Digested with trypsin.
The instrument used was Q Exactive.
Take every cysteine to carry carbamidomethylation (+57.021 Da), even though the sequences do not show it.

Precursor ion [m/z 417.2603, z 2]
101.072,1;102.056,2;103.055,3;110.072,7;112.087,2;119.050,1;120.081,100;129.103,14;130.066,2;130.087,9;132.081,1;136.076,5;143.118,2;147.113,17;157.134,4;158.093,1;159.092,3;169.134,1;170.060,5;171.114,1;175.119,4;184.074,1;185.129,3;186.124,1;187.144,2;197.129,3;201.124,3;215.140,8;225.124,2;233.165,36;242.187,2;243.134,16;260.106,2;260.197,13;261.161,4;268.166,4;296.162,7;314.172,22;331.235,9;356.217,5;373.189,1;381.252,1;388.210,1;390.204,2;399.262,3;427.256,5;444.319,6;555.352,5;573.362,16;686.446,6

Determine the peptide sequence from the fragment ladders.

The precursor sits at m/z 417.2603 with charge 2+, so the neutral mass is 832.506 Da.

y ions: C-terminus first, starting mass water plus a proton (19.018):
y1 147.113: +128.095 = K
y2 260.197: +113.084 = L/I
y3 331.235: +71.038 = A
y4 444.319: +113.084 = L/I
y5 573.362: +129.043 = E
y6 686.446: +113.084 = L/I
Step from the final y ion to the whole peptide (MH+): 147.07 = F

b series | from N-terminus | start H+ (1.007):
b2 261.161: +260.154 = a mass that would fit F + L/I
b3 390.204: +129.043 = E

Peptide match FIELAIK; calc. mass 832.506 Da. The steps do not tell L from I, so the letters chosen there are not shown by the ladders.

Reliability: confident
Matched peaks:
102.056  E immonium
120.081  F immonium
129.103  y(1)-H2O
130.087  y(1)-NH3
147.113  y(1)
157.134  int LA-CO
185.129  int LA
215.140  int IE-CO
225.124  int IE-H2O
233.165  a(2)
242.187  y(2)-H2O
243.134  int IE
260.197  y(2)
261.161  b(2)
296.162  int ELA-H2O
314.172  int ELA
331.235  y(3)
356.217  int IEL
390.204  b(3)
427.256  int IELA
444.319  y(4)
555.352  y(5)-H2O
573.362  y(5)
686.446  y(6)